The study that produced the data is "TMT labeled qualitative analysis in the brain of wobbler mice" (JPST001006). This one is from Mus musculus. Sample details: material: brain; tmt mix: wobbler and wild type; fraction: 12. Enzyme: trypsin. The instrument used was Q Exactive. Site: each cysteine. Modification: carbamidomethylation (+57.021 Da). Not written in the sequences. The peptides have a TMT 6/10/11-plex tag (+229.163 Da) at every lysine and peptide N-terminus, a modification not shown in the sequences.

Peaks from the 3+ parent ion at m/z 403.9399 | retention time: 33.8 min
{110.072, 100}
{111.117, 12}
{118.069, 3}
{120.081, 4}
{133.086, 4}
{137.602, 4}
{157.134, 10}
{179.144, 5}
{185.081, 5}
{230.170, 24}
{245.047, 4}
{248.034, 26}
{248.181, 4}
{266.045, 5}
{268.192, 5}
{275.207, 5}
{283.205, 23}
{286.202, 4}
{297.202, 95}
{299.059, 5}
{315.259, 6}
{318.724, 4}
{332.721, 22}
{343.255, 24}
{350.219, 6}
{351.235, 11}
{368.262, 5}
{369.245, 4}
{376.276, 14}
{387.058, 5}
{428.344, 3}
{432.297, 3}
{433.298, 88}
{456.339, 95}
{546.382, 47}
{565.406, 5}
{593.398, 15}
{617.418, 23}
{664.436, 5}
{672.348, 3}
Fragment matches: y1 = 376.276, y2 = 433.298, y3 = 546.382, y4 = 617.418, b1 = 343.255, b2 = 456.339, b3 = 593.398, b3(2+) = 297.202, b4 = 664.436, b4(2+) = 332.721, a1 = 315.259, a2 = 428.344, a3 = 565.406, imm. H = 110.072, intact tag = 230.170
Call: ILHAIGK, 70%; else ILHALGK, 30%
Leucine and isoleucine cannot be told apart here.
Neutral mass: 1208.798 Da